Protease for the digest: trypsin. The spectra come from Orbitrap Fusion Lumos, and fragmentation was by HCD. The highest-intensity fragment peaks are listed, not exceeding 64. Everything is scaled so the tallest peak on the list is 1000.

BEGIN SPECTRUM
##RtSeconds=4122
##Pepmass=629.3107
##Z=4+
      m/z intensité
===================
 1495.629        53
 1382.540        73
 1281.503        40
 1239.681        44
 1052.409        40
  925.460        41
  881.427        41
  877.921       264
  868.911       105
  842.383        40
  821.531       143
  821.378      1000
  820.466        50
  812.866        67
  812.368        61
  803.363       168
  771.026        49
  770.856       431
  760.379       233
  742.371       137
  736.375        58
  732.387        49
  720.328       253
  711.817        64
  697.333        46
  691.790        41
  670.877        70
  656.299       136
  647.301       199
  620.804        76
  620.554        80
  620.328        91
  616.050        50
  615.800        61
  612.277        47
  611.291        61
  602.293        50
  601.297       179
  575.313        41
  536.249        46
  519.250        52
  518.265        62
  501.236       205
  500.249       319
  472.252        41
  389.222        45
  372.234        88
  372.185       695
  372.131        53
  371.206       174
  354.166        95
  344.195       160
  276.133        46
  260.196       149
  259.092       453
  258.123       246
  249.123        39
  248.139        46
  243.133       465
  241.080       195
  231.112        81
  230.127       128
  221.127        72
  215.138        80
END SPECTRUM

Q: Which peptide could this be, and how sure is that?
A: QFLEELLTTQC[+57.0215]DRFSQEEIK
ID confidence: 0.99

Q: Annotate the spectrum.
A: int(LT) = 215.138 | int(EE-H2O) = 241.080 | int(LE) = 243.133 | a2 = 248.139 | b2-H2O = 258.123 | int(EE) = 259.092 | y2 = 260.196 | b2 = 276.133 | b3-H2O = 371.206 | b3 = 389.222 | b4-H2O = 500.249 | b4-NH3 = 501.236 | b4 = 518.265 | b5 = 647.301 | y10^2 = 656.299 | y11-NH3^2 = 711.817 | y11^2 = 720.328 | a6 = 732.387 | b6-H2O = 742.371 | b6 = 760.379 | y12^2 = 770.856 | y13-H2O^2 = 812.368 | y13-NH3^2 = 812.866 | y13^2 = 821.378 | y14-H2O^2 = 868.911 | y14^2 = 877.921 | y15-H2O^2 = 925.460

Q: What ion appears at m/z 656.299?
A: The ion at m/z 656.299 is y10^2, corresponding to the last 10 residues (CDRFSQEEIK), charge 2+.

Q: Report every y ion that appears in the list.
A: y2, y10, y11, y12, y13 and y14.

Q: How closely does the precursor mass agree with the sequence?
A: From the calculated m/z, 629.3100, an error of +1.1 ppm follows.